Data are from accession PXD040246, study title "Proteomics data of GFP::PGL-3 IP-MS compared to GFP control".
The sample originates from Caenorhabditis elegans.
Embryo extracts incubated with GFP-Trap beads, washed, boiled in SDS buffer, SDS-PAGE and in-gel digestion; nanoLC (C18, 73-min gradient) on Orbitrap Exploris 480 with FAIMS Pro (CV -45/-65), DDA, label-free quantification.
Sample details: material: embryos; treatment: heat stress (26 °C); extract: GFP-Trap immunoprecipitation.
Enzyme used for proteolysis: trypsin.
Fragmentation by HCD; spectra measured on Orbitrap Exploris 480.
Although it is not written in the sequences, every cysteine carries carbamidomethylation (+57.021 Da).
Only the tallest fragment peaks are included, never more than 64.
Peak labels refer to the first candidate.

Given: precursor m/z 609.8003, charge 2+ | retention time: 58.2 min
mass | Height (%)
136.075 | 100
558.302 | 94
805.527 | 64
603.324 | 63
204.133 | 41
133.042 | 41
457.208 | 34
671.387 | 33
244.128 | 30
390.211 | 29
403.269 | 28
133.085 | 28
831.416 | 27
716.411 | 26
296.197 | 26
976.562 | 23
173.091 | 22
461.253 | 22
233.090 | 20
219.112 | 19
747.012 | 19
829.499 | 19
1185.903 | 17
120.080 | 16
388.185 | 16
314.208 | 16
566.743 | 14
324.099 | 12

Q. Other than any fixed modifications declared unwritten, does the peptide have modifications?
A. Yes, it bears cyclisation to pyroglutamate on the N-terminus.

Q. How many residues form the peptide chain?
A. Residues: 10.

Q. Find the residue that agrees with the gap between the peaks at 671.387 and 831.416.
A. Gap: 160.029 | Match: cysteine (C) with carbamidomethylation | Residue mass: 160.031

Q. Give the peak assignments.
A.
ion	m/z
immonium C(cam)	133.042
immonium Y	136.075
y2	204.133
int(YC)	324.099
b3	388.185
y3	390.211
y4	461.253
y5	558.302
y6	671.387
y7	831.416

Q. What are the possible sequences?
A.
1. [Gln->pyro-Glu]-QLYCLPAWGK (confidence 99%)

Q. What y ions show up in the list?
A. y2, y3, y4, y5, y6 and y7.

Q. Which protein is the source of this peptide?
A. HTH OST-type domain-containing protein (lotr-1, A5Z2T6), residues 227 to 236.

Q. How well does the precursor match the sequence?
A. Theory gives m/z 609.8024; the error is then -3.5 ppm.